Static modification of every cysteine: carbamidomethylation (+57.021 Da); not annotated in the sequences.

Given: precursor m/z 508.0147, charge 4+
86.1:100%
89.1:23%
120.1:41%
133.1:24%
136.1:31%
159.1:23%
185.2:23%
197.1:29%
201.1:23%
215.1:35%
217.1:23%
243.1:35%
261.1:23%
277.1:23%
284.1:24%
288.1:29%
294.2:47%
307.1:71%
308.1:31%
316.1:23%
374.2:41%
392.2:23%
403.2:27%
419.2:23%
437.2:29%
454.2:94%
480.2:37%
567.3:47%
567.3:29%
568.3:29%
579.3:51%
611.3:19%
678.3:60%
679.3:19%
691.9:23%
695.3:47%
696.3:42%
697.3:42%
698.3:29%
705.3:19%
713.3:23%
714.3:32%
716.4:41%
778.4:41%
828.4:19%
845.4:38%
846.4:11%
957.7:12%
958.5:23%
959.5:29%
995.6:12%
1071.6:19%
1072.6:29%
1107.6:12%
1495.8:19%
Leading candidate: EIVSSLDTILLEHGIDFK
Reliability: 0.90
Runners-up: -
Precursor error: -23.7 ppm
Intensity explained: 33%
Protein's organism: Helicobacter pylori
Ions assigned: 294.2: y2, 579.3: y5, 716.4: y6, 243.1: b2, 480.2: b9^2, 277.1: y2-NH3, 392.2: y3-NH3, 828.4: y7-NH3, 691.9: y12-H2O^2, 1495.8: y13-H2O, 611.3: b6-H2O, 215.1: a2, 845.4: y7 or b8, 958.5: y8 or b9, 1071.6: y9 or b10, 86.1: L/I immonium, 120.1: F immonium

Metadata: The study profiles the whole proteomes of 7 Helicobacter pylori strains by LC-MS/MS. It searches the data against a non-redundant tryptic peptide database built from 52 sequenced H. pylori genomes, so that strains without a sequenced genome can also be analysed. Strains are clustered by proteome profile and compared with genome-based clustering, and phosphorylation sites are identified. Conditions of this sample: organism: Helicobacter pylori. The protein sample was treated with trypsin for digestion. Fragments were measured at unit resolution, so match them within 0.5 m/z.